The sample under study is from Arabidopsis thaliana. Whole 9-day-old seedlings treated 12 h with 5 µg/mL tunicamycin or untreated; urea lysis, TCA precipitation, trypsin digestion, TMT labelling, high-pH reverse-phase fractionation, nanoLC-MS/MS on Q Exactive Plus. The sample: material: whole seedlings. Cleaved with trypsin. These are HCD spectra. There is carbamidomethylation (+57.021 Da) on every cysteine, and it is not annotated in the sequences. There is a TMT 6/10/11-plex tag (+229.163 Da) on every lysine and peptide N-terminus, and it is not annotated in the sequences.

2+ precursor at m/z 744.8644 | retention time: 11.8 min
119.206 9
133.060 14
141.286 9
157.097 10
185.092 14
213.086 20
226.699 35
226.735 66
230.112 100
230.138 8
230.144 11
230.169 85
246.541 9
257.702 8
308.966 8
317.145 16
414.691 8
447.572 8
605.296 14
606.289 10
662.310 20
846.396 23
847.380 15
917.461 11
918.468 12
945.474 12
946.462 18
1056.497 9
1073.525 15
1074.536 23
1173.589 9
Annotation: {"y2": 230.112, "whole tag": 230.169, "b6": 846.396, "b4": 662.310, "y2-17": 213.086, "y3": 317.145, "b8": 1073.525, "y1": 133.060, "b3": 605.296, "a7 isotope": 918.468, "b7": 945.474, "a7": 917.461, "b3 isotope": 606.289, "b8-17": 1056.497}
First choice: SCQGPSVQVSPN (very strong)
Modified residues: only the fixed ones | Elemental formula: C58[13C]4H102N17[15N]O22S | Share of listed intensity explained: 57% | Cleavages seen: 8 of 11 | Precursor neutral mass: 1487.714 Da | Peptide ends: one end was not made by the enzyme | Stretches of unproven order: S1-Q3, P5-S6